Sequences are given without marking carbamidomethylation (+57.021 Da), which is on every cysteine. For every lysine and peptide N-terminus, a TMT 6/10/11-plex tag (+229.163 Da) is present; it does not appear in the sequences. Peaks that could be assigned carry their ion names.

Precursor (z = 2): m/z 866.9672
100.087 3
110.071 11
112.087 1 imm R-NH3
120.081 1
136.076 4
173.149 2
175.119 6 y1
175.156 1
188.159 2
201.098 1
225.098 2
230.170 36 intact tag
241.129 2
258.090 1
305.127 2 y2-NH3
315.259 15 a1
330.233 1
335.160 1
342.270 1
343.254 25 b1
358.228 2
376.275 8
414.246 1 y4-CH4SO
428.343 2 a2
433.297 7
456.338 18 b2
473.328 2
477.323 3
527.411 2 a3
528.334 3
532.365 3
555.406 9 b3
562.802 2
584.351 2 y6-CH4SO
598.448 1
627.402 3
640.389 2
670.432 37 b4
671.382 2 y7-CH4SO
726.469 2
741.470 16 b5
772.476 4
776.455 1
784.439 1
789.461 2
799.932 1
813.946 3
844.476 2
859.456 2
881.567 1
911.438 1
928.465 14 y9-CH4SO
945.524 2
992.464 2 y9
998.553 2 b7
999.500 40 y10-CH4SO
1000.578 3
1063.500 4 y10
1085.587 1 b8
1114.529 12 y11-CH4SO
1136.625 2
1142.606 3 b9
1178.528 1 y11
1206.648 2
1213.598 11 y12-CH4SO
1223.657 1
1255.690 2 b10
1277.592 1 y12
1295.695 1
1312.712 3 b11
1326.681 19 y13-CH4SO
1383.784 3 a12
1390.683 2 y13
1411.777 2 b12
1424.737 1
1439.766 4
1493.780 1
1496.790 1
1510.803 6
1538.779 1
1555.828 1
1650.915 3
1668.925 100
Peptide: ILVDAPCSGLGVM[+15.9949]R (high)
PTMs: oxidation on M13; Formula: C71[13C]4H130N19[15N]O22S2; Matched intensity: 57%; Bonds covered: 12 of 13; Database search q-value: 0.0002; Precursor neutral mass: 1731.920 Da; Residues whose order the peaks leave open: P6-C7

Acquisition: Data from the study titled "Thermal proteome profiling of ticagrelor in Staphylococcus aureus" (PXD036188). Sample source (organism): Staphylococcus aureus. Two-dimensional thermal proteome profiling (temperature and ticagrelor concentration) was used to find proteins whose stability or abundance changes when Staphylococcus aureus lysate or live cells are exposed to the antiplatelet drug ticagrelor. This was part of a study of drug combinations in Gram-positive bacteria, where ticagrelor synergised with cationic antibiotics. Sample conditions: tmt mix: ticagrelor doses and temperatures (2D thermal proteome profiling). The protein sample was treated with trypsin for digestion. Data were collected on Q Exactive.